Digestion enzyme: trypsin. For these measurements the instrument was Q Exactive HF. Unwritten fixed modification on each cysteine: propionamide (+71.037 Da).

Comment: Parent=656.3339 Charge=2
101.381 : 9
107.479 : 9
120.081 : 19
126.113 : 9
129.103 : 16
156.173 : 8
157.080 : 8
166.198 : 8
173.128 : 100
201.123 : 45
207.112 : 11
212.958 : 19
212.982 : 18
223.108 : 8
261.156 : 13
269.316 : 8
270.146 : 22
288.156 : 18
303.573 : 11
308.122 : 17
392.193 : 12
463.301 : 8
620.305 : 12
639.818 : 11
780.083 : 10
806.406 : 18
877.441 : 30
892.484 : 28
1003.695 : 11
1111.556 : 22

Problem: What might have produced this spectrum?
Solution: SLSFASVDLMNK (confidence 0.99)

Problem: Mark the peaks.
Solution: a2 173.13, b2 201.12, y8 877.44, y10 1111.56, b3-H2O 270.15, F immonium 120.08, y7 806.41, b3 288.16, y1-H2O 129.10, y2 261.16, y5 620.31, y3 392.19

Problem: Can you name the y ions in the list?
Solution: y2, y3, y5, y7, y8 and y10.